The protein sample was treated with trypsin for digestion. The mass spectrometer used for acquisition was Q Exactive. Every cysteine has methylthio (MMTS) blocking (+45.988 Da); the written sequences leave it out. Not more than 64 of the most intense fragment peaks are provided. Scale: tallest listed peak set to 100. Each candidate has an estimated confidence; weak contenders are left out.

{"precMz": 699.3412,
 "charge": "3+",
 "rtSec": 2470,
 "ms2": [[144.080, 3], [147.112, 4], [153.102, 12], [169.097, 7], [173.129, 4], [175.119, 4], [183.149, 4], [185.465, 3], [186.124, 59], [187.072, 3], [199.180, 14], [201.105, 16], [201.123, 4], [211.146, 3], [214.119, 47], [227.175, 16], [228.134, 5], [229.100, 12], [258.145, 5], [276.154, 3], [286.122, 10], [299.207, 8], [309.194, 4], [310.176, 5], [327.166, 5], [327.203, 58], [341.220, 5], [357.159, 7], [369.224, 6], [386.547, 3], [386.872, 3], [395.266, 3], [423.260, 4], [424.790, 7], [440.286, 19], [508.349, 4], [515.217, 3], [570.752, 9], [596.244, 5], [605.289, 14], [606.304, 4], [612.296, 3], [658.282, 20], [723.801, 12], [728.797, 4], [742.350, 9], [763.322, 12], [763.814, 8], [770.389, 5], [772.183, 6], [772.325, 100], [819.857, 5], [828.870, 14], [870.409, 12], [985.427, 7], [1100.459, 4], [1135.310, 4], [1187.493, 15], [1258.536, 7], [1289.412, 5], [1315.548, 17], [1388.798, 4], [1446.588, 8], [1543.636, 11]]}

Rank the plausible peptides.
NVLLLPMGASDDGAHSQNEK
Confidence: 99%

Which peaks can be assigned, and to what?
147.112,y1
183.149,int LP-CO
186.124,a2
199.180,int LL-CO
201.105,int PM-CO
211.146,int LP
214.119,b2
227.175,int LL
229.100,int PM
258.145,y2-H2O
276.154,y2
286.122,int PMG
299.207,a3
309.194,b3-H2O
310.176,b3-NH3
327.203,b3
357.159,int PMGA
423.260,b4-NH3
440.286,b4
605.289,y5
658.282,y13++
723.801,y14++
742.350,y6
763.322,y15-H2O++
763.814,y15-NH3++
772.325,y15++
819.857,y16-H2O++
828.870,y16++
870.409,y8
985.427,y9
1100.459,y10
1187.493,y11
1258.536,y12
1315.548,y13
1446.588,y14
1543.636,y15

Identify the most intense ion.
At m/z 772.325: y15++, corresponding to the last 15 residues (PMGASDDGAHSQNEK), charge 2+.

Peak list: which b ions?
b2, b3 and b4.